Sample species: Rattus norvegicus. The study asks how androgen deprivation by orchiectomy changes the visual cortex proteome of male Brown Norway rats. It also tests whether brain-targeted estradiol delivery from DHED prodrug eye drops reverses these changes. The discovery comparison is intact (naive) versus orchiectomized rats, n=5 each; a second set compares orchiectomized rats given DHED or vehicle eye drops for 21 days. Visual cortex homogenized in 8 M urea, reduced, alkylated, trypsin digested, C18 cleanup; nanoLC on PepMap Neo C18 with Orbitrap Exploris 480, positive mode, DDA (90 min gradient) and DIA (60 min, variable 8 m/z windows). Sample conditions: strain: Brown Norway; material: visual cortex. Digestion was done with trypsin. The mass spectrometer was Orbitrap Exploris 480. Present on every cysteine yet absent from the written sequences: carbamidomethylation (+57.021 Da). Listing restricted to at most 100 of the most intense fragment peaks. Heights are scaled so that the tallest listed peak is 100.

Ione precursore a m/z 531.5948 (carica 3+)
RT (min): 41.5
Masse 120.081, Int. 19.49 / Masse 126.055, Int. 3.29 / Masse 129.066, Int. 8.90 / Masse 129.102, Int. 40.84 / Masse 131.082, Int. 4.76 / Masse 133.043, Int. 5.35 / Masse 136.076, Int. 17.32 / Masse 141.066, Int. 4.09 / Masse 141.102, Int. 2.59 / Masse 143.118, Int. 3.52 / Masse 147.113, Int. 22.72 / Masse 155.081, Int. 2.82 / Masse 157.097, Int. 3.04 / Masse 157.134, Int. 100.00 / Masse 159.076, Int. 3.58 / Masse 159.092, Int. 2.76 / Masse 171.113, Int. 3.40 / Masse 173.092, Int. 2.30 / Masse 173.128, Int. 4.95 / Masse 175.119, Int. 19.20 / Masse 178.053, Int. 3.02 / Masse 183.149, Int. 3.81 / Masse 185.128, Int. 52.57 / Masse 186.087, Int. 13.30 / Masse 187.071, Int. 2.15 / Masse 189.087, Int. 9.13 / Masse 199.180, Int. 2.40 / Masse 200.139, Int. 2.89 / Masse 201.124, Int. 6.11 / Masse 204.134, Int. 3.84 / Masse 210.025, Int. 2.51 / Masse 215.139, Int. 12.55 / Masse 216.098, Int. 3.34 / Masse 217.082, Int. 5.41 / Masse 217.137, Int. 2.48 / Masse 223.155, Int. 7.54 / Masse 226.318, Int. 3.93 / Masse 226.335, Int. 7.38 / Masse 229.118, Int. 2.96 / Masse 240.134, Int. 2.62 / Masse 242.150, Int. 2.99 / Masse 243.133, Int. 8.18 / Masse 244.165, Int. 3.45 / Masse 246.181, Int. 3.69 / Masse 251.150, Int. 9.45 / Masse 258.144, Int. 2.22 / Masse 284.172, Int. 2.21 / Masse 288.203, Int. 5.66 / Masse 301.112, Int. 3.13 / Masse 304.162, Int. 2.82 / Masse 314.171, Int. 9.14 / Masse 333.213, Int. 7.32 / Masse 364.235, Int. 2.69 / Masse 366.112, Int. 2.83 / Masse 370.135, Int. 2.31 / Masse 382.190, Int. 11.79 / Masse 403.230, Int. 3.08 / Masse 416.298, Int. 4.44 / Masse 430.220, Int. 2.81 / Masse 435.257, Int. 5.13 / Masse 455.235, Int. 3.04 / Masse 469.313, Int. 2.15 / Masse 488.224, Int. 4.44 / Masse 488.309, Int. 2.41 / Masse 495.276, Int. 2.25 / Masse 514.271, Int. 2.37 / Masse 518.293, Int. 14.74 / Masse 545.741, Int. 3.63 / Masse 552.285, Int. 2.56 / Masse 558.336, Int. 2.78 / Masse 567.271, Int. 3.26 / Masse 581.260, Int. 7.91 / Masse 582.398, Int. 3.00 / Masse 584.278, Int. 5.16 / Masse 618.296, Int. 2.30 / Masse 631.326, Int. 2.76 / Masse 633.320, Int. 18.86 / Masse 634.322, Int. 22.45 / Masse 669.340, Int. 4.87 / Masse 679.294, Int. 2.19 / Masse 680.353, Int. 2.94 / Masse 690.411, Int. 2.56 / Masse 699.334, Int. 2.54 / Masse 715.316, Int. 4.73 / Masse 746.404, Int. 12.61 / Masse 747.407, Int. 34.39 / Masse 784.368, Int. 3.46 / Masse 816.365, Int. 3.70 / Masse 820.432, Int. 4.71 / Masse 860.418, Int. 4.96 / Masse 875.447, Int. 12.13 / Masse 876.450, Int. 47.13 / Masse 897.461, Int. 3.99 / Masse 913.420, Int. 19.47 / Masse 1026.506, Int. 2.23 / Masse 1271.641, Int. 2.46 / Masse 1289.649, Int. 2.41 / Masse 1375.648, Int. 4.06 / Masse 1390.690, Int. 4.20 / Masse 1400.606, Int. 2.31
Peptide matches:
  GQMLHIPTMENGHK - probable
PTMs: none
Chemical formula: C67H109N21O20S2
Precursor error: +1.7 ppm
Explained intensity: 15%
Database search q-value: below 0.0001
Peak labels: 147.113 (y1+) | 284.172 (y2+) | 455.235 (y4+) | 584.278 (y5+) | 715.316 (y6+) | 816.365 (y7+) | 913.420 (y8+) | 1026.506 (y9+) | 186.087 (b2+) | 567.271 (b5+) | 680.353 (b6+) | 129.102 (y1-H2O+)
Probably mixed in: KVAGM[+15.9949]DVELTVEER (3+, m/z 531.27): 175.119 (y1+) | 304.162 (y2+) | 618.296 (b6+) | 633.320 (y5+) | 746.404 (y6+) | 875.447 (y7+)